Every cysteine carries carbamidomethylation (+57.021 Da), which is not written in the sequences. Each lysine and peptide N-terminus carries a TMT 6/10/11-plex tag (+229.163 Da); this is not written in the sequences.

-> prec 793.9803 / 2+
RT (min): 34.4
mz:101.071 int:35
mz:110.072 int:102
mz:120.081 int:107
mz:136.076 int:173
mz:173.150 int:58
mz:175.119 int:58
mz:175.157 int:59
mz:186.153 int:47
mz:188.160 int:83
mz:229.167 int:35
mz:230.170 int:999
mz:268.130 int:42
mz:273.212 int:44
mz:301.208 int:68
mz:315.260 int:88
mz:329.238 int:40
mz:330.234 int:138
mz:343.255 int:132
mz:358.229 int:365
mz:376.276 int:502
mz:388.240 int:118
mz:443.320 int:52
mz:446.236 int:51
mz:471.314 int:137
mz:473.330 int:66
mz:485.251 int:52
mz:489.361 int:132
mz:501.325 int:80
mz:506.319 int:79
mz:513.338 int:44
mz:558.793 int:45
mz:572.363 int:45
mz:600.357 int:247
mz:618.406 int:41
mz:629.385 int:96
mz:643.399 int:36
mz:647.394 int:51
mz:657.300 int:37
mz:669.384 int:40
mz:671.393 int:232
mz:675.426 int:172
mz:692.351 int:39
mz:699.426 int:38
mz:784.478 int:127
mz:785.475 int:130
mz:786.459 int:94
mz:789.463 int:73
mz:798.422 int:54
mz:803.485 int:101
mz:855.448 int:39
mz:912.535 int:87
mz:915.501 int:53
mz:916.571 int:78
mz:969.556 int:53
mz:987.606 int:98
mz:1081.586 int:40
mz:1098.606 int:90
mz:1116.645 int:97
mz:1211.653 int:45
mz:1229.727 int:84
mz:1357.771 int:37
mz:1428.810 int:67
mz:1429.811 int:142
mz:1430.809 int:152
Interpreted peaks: 376.276 (y1+), 489.361 (y2+), 618.406 (y3+), 675.426 (y4+), 803.485 (y5+), 916.571 (y6+), 987.606 (y7+), 1116.645 (y8+), 1229.727 (y9+), 358.229 (b1+), 471.314 (b2+), 600.357 (b3+), 671.393 (b4+), 784.478 (b5+), 912.535 (b6+), 969.556 (b7+), 1098.606 (b8+), 786.459 (y5-NH3+), 1081.586 (b8-NH3+), 330.234 (a1+), 443.320 (a2+), 572.363 (a3+), 643.399 (a4+), 785.475 (p-NH3++), 101.071 (imm(Q)), 230.170 (whole tag)
Shortlist:
1. QIEALQGELK (almost certain, 99%)
Modifications: only the fixed ones
Calculated mass: 1585.9445 Da
Precursor mass error: +1.0 ppm
Backbone bonds with an ion: 9 of 9
Source protein: Early endosome antigen 1 (EEA1, Q15075)
Protein's organism: Homo sapiens
Order not fixed by the main ion series: none

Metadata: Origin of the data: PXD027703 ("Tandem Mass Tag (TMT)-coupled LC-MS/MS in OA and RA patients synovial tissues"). The specimen is from Homo sapiens. Sample details: run type: fraction series; material: synovial tissue; mixed groups: rheumatoid arthritis pools and osteoarthritis pools; extract: high pH reversed-phase peptide fraction. Peptides were generated by digestion with trypsin. The instrument was Q Exactive, and the fragmentation method was HCD.